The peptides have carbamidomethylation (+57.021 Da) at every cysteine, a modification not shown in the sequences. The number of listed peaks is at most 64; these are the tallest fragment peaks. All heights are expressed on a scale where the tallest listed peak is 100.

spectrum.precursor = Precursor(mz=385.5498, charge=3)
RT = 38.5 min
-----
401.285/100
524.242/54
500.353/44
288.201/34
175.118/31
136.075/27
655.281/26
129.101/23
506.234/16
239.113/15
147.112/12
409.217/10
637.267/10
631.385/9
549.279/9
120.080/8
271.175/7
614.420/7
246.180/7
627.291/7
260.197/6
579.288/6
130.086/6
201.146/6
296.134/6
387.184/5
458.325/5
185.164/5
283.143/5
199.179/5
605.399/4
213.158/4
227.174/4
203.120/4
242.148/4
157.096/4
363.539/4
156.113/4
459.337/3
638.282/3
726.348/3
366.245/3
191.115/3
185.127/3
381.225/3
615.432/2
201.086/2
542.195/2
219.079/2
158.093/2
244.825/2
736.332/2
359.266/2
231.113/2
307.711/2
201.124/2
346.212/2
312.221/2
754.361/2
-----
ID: HTGIDMVIIR
Assignment confidence: very strong, 99%
Mods: none; Mass error: -0.2 ppm; Bond coverage: 8 of 9; Source protein: Isocitrate dehydrogenase [NAD] subunit, mitochondrial (idhg-1, Q20049); Position in protein: 155-164; Precursor neutral mass: 1153.628 Da; Order not shown by the fragments: H1-T2
Peaks accounted for: 175.118 is y1+, 288.201 is y2+, 401.285 is y3+, 201.146 is y3++, 500.353 is y4+, 631.385 is y5+, 239.113 is b2+, 296.134 is b3+, 409.217 is b4+, 524.242 is b5+, 655.281 is b6+, 158.093 is y1-NH3+, 271.175 is y2-NH3+, 506.234 is b5-H2O+, 637.267 is b6-H2O+, 736.332 is b7-H2O+, 381.225 is a4+, 627.291 is a6+, 185.164 is int. VI-CO, 199.179 is int. II-CO, 203.120 is int. MV-CO, 213.158 is int. VI, 227.174 is int. II, 231.113 is int. MV, 387.184 is int. TGID

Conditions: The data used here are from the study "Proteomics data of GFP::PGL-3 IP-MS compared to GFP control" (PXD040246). Sample origin: Caenorhabditis elegans. Proteins were proteolysed with trypsin. For these measurements the instrument was Orbitrap Exploris 480 and fragmentation was done by HCD.